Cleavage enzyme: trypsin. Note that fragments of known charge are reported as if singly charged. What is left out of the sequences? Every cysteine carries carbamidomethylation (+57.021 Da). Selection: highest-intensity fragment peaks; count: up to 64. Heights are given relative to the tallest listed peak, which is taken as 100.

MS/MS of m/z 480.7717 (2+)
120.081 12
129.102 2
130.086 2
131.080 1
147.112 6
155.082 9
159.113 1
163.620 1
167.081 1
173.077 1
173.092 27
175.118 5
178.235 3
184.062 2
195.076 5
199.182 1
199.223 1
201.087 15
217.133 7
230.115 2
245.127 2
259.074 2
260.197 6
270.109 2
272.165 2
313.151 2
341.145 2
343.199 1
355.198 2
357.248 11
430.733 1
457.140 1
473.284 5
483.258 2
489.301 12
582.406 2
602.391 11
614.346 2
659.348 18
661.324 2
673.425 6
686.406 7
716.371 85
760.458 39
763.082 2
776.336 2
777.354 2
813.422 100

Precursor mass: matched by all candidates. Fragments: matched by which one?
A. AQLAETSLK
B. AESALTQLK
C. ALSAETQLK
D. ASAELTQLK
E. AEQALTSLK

Answer: B
For the b and y ions, the match counts are 2 for A, 7 for B, 5 for C, 5 for D and 4 for E.

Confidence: very strong, 99%
Annotation:
| m/z | ion |
|---|---|
| 129.102 | y1-H2O |
| 130.086 | y1-NH3 |
| 147.112 | y1 |
| 173.092 | a2 |
| 201.087 | b2 |
| 260.197 | y2 |
| 270.109 | b3-H2O |
| 341.145 | b4-H2O |
| 343.199 | int. LTQ |
| 489.301 | y4 |
| 602.391 | y5 |
| 673.425 | y6 |
| 760.458 | y7 |